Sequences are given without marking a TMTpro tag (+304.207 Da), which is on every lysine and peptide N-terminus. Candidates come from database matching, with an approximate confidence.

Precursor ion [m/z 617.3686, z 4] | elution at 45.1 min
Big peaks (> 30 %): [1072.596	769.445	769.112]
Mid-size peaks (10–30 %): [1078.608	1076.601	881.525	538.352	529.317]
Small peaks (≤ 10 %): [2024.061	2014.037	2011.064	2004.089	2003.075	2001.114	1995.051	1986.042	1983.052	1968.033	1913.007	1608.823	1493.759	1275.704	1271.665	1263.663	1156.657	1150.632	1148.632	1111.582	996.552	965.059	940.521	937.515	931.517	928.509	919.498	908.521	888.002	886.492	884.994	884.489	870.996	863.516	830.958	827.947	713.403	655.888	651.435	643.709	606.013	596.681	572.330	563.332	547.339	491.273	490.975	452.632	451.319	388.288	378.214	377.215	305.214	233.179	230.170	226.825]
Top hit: GEKKDDETLSK (99%)
Modified residues: only the fixed ones
Precursor neutral mass: 2465.445 Da
Annotation: 305.214 intact tag, 451.319 y1, 452.632 b4+++, 490.975 b5+++, 491.273 b2, 529.317 b6+++, 538.352 y2, 572.330 b7+++, 606.013 b8+++, 643.709 b9+++, 651.435 y3, 863.516 y5-H2O, 881.525 y5, 908.521 b8++, 965.059 b9++, 996.552 y6, 1111.582 y7

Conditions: Cleaved with trypsin. MS used: Orbitrap Fusion Lumos.